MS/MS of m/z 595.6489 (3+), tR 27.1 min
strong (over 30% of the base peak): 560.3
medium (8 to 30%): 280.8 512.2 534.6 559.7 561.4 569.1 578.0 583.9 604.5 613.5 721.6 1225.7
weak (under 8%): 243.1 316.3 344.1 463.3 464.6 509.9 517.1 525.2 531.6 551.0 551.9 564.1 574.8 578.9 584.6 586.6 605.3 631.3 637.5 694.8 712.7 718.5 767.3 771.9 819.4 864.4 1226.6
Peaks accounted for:
ion	m/z
y3+	560.3
b13++	613.5
b13-H2O++	604.5
y3+ M+1	561.4
y3++	280.8
b12-H2O++ or b12-NH3++	569.1
b11++	534.6
b5+	512.2
b12++	578.0
b13+	1225.7
y13++	721.6
y11++	637.5
b11-H2O++	525.2
b13+ M+1	1226.6
y2+	463.3
y5+	718.5
b3+	344.1
y4+	631.3
b2+	243.1
y8++	509.9
y14++	771.9
b8+	767.3
y6+	819.4
Sequences that fit:
1. NQTPAPSAAQTSAPSK[+229.1629] 99%
Modified residues: a TMT 6/10/11-plex tag on K16 | Elemental formula: C72[13C]4H126N21[15N]O27 | Error: -1.0 ppm | Matched intensity: 76% | Backbone bonds with an ion: 9 of 15 | Protein match: Disco-interacting protein 2 homolog B (DIP2B, Q9P265) | Location: 69-84 | Measured neutral mass: 1783.925 Da | Stretches of unproven order: N1-Q2, P4-A5, P6-A8, A9-Q10, S15-K16

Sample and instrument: The sample comes from Homo sapiens. Sample details: fraction: 5. The peptides result from digestion with trypsin. Instrument: Orbitrap Fusion Lumos, CID. Fragment m/z values are accurate only to about 0.5.